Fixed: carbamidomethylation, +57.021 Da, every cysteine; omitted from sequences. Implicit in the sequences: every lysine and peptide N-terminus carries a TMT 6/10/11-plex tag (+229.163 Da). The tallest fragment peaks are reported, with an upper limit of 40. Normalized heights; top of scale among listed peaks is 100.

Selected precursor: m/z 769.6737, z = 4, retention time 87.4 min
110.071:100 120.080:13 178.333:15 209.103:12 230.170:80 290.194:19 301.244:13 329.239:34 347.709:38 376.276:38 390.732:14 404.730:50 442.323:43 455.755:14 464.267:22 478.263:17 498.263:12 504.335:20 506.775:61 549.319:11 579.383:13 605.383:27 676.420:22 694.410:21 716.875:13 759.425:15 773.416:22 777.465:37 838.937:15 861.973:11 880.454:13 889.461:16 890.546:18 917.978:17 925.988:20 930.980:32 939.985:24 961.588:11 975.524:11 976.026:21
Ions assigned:
mz,ion
376.276,y1 +K
504.335,y2 +Q
605.383,y3 +T
676.420,y4 +A
777.465,y5 +T
890.546,y6 +I
961.588,y7 +A
976.026,y16++
329.239,b1 +V
442.323,b2 +I
579.383,b3 +H
290.194,b3++
694.410,b4 +D
347.709,b4++
404.730,b5++ +N
478.263,b6++ +F
506.775,b7++ +G
716.875,b11++
773.416,b12++ +L
838.937,b13++ +M
889.461,b14++ +T
939.985,b15++ +T
917.978,y15-NH3++
498.263,b7-NH3++
880.454,b14-H2O++
930.980,b15-H2O++
301.244,a1
209.103,internal HA
110.071,imm. H
120.080,imm. F
230.170,intact tag
Match: VIHDNFGIVEGLMTTVHAITATQK + a sodium ion in place of a proton (+21.982 Da) (site open)
Confidence: high, 90%
Taxon: Homo sapiens
Neutral mass: 3074.666 Da

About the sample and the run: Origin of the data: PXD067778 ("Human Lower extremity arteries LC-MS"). Sample from Homo sapiens. Conditions of this sample: material: lower extremity artery. Cleaved with trypsin. Precursors were fragmented using HCD; instrument: TripleTOF 5600.